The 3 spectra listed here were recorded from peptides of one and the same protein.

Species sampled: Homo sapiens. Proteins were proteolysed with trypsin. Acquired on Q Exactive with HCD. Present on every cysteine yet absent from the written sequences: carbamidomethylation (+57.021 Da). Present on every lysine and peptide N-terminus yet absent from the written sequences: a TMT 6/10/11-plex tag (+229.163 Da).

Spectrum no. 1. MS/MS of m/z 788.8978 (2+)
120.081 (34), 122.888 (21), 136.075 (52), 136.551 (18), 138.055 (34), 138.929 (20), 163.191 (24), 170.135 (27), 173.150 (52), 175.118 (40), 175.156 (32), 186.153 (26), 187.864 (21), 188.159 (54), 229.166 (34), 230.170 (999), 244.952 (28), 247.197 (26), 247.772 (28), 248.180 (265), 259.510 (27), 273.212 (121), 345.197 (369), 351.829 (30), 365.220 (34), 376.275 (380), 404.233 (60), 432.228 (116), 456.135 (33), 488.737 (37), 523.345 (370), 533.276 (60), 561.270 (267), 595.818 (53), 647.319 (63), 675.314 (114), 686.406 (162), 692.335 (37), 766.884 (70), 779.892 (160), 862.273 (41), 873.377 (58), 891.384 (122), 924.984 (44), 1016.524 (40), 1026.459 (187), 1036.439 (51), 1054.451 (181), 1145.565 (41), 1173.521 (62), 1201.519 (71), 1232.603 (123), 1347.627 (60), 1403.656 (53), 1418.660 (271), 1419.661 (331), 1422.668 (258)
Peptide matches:
- DSENDTYFK, 99%
Peaks accounted for:
| m/z | ion |
|---|---|
| 120.081 | immonium F |
| 136.075 | immonium Y |
| 230.170 | cleaved tag |
| 345.197 | b1 |
| 376.275 | y1 |
| 404.233 | a2 |
| 432.228 | b2 |
| 523.345 | y2 |
| 533.276 | a3 |
| 561.270 | b3 |
| 647.319 | a4 |
| 675.314 | b4 |
| 686.406 | y3 |
| 779.892 | p-H2O^2+ |
| 873.377 | b6-H2O |
| 891.384 | b6 |
| 1016.524 | y6 |
| 1026.459 | a7 |
| 1036.439 | b7-H2O |
| 1054.451 | b7 |
| 1145.565 | y7 |
| 1173.521 | a8 |
| 1201.519 | b8 |
| 1232.603 | y8 |

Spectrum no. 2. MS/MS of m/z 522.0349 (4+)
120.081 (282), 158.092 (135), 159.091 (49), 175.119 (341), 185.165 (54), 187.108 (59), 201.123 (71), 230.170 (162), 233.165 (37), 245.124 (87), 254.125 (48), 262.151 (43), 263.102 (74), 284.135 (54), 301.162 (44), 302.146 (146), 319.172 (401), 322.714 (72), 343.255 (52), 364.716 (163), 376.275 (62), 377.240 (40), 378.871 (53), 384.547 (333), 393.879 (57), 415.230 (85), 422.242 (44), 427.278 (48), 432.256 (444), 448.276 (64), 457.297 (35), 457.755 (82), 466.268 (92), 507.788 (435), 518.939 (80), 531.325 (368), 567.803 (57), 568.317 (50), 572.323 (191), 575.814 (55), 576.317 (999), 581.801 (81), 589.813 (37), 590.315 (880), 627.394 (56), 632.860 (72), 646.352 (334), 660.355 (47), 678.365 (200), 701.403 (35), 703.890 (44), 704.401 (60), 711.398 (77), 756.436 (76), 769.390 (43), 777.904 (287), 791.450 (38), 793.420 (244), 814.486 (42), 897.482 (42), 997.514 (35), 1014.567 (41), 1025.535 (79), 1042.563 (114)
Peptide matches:
- INDRWQHLFDVIGSR, 99%
Peaks accounted for:
| m/z | ion |
|---|---|
| 120.081 | immonium F |
| 158.092 | y1-NH3 |
| 159.091 | immonium W |
| 175.119 | y1 |
| 230.170 | cleaved tag |
| 245.124 | y2-NH3 |
| 262.151 | y2 |
| 263.102 | int(FD) |
| 301.162 | y3-H2O |
| 302.146 | y3-NH3 |
| 319.172 | y3 |
| 343.255 | b1 |
| 364.716 | b4^2+ |
| 393.879 | b7^3+ |
| 415.230 | y4-NH3 |
| 432.256 | y4 |
| 457.297 | b2 |
| 457.755 | b5^2+ |
| 518.939 | b10^3+ |
| 531.325 | y5 |
| 572.323 | b3 |
| 581.801 | b7-NH3^2+ |
| 590.315 | b7^2+ |
| 646.352 | y6 |
| 711.398 | b4-NH3 |
| 769.390 | b10-NH3^2+ |
| 777.904 | b10^2+ |
| 793.420 | y7 |
| 897.482 | b5-NH3 |
| 1014.567 | a6 |
| 1025.535 | b6-NH3 |
| 1042.563 | b6 |

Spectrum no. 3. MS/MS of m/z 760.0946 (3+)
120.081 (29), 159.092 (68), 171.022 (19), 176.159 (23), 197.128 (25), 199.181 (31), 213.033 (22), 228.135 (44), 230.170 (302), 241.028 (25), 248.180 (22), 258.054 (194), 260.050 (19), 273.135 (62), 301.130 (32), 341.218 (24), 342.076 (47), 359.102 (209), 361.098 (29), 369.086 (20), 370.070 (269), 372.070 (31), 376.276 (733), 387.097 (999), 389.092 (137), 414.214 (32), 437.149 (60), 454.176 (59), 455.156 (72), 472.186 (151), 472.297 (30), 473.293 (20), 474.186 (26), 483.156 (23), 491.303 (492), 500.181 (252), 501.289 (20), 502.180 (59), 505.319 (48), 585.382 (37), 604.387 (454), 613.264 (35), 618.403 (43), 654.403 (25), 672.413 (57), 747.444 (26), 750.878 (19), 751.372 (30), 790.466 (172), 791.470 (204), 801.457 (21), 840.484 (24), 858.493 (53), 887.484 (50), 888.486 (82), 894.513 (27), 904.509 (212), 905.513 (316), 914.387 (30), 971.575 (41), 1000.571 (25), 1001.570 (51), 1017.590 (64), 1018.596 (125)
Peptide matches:
- ELISWLVGQEFELEK, 99%
Peaks accounted for:
| m/z | ion |
|---|---|
| 120.081 | immonium F |
| 159.092 | immonium W |
| 230.170 | cleaved tag |
| 376.276 | y1 |
| 472.297 | b2 |
| 505.319 | y2 |
| 585.382 | b3 |
| 618.403 | y3 |
| 654.403 | b4-H2O |
| 672.413 | b4 |
| 747.444 | y4 |
| 840.484 | b5-H2O |
| 858.493 | b5 |
| 894.513 | y5 |
| 971.575 | b6 |

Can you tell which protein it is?
Nesprin-2 (SYNE2, Q8WXH0).